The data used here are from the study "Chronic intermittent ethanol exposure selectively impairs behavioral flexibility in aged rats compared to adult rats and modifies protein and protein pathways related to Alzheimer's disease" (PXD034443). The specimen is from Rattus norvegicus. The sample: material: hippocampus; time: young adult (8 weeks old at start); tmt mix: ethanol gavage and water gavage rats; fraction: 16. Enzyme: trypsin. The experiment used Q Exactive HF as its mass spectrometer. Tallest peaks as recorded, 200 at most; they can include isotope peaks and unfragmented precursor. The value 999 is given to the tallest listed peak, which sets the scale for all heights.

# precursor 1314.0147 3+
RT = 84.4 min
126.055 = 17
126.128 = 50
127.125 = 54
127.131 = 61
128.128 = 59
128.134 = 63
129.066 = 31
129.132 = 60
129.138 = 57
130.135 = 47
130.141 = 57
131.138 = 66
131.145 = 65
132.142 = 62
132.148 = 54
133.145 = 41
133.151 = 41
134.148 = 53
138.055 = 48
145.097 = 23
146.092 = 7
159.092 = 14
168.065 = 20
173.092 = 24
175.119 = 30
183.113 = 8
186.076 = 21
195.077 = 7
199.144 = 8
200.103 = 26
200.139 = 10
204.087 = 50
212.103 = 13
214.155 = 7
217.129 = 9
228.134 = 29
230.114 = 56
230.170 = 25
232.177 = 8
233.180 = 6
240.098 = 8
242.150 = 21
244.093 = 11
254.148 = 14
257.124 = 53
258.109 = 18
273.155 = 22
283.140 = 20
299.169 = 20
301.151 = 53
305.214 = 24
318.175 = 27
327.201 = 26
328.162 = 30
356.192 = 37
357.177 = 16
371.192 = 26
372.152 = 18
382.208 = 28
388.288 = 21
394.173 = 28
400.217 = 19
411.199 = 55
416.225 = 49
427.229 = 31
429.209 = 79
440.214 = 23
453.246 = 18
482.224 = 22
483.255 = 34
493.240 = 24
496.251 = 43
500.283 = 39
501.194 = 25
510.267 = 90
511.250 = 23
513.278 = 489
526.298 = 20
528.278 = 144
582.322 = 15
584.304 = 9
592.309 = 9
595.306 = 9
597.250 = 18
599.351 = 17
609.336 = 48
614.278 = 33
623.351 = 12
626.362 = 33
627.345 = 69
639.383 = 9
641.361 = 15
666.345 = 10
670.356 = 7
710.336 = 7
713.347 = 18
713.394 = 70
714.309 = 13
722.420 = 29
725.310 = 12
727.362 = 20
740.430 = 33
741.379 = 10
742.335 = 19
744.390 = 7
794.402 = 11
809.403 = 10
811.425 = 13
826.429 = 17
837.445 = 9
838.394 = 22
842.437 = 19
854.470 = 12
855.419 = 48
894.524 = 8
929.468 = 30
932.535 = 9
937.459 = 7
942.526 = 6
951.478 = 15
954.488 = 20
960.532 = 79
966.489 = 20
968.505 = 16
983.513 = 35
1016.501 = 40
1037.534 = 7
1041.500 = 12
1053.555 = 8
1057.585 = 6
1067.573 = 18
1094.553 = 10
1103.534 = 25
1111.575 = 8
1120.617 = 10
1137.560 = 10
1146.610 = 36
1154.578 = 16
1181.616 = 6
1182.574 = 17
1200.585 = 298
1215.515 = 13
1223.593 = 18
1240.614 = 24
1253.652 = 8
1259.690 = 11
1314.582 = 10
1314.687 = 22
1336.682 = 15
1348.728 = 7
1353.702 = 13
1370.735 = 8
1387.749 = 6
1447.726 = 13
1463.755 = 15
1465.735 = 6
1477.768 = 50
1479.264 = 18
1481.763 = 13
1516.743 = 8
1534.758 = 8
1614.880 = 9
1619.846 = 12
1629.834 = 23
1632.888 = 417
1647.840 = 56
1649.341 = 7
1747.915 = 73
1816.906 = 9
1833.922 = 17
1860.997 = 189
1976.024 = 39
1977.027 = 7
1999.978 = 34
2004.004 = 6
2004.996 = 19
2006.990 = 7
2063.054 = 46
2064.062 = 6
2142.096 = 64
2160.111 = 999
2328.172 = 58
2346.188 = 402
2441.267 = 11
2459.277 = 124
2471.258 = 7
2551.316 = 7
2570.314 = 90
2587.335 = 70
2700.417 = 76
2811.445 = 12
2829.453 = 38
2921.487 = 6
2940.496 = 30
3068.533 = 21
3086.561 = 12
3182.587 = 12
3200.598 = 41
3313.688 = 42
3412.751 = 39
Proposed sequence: TAGAQVVLNEQELQLWPSDLDK(tmtpro)PSSSESLPPGSR
ID confidence: confident
PTMs: a TMTpro tag on K22
Precursor error: +0.9 ppm
Source protein: 2',3'-cyclic-nucleotide 3'-phosphodiesterase (Cnp, P13233)
Protein's organism: Rattus norvegicus
Measured neutral mass: 3939.022 Da
Residues the ladder does not order: T1-A2, P31-S33
Peaks accounted for: 126.128 tag reporter, 127.125 tag reporter, 127.131 tag reporter, 128.128 tag reporter, 128.134 tag reporter, 129.066 int AG, 129.132 tag reporter, 129.138 tag reporter, 130.135 tag reporter, 130.141 tag reporter, 131.138 tag reporter, 131.145 tag reporter, 132.142 tag reporter, 132.148 tag reporter, 133.145 tag reporter, 133.151 tag reporter, 134.148 tag reporter, 145.097 a2, 159.092 W immonium, 173.092 b2, 175.119 y1, 199.144 int VV, 200.103 y4-17^2, 200.139 int QV-28, 212.103 b3-18, 214.155 int LQ-28, 228.134 int QV, 230.114 b3, 240.098 int EQ-18, 242.150 int LQ, 244.093 int NE, 257.124 int GAQ, 258.109 int EQ, 273.155 a4, 283.140 b4-18, 299.169 int AQV, 301.151 b4, 305.214 whole tag, 327.201 int QVV, 328.162 int AGAQ, 356.192 int GAQV, 357.177 int LNE, 371.192 int QEL, 372.152 int NEQ, 411.199 b5-18, 416.225 y4, 429.209 b5, 496.251 y5-17, 500.283 a6, 501.194 int NEQE, 510.267 b6-18, 511.250 b6-17, 513.278 y5, 528.278 b6, 599.351 a7, 609.336 b7-18, 626.362 y6, 627.345 b7, 713.394 y7, 722.420 b8-18, 740.430 b8, 837.445 b9-17, 842.437 y8, 854.470 b9, 929.468 y9, 960.532 int PSDLDK(tmtpro), 966.489 b10-17, 983.513 b10, 1016.501 y10, 1094.553 b11-17, 1103.534 y11, 1111.575 b11, 1182.574 y12-18, 1200.585 y12, 1223.593 b12-17, 1240.614 b12, 1336.682 b13-17, 1353.702 b13, 1370.735 b22^2, 1463.755 b14-18, 1479.264 y24^2, 1481.763 b14, 1614.880 y13-18, 1632.888 y13, 1747.915 y14, 1860.997 y15, 1976.024 y16, 1977.027 y16 iso1, 2063.054 y17, 2064.062 y17 iso1, 2142.096 y18-18, 2160.111 y18, 2328.172 y19-18, 2346.188 y19, 2441.267 y20-18, 2459.277 y20, 2570.314 y21-17, 2587.335 y21, 2700.417 y22, 2811.445 y23-18, 2829.453 y23, 2940.496 y24-17, 3068.533 y25-18, 3086.561 y25, 3182.587 y26-18, 3200.598 y26, 3313.688 y27, 3412.751 y28